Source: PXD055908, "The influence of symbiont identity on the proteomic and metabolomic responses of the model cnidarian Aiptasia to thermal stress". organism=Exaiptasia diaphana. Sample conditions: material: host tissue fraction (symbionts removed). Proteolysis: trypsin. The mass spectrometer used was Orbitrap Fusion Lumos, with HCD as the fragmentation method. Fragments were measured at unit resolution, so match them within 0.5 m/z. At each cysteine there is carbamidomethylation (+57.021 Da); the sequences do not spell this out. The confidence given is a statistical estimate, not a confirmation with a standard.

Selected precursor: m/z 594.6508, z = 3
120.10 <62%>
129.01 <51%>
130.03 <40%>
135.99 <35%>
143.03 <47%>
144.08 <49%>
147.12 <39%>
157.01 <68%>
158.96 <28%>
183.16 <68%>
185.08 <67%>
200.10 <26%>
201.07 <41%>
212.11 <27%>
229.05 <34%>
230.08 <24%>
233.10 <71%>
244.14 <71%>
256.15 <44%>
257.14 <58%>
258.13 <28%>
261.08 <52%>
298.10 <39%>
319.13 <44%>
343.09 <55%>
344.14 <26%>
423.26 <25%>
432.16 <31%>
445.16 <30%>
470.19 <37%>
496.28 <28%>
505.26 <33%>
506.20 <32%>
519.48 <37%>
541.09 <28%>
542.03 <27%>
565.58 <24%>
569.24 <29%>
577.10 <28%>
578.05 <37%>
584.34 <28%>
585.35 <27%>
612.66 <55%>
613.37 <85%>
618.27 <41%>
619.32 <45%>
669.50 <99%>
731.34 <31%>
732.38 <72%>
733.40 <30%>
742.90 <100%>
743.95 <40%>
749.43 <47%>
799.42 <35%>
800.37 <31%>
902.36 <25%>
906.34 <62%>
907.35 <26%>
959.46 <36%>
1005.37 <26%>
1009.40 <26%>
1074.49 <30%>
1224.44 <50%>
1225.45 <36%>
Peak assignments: 120.10 [imm(F)], 129.01 [y1-H2O], 135.99 [imm(Y)], 147.12 [y1], 157.01 [a2], 185.08 [b2], 212.11 [y3++], 298.10 [b3], 423.26 [y3], 445.16 [b4], 505.26 [y8++], 541.09 [y9++], 584.34 [y10++], 612.66 [y11++], 669.50 [y12++], 742.90 [y13++], 799.42 [y14++], 902.36 [b9], 1009.40 [y8], 1224.44 [y11], 1225.45 [y11 M+1]
Candidate sequences: {"SPIFIGSAEDVKDYLK": "99%"}
Mods: none
Theoretical neutral mass: 1780.9247 Da
Mass error: +3.3 ppm
Explained intensity: 35%
Cleavages seen: 10 of 15
From protein: Fructose-1,6-bisphosphatase isozyme 2 (A0A913YHQ6)
Residues: 313-328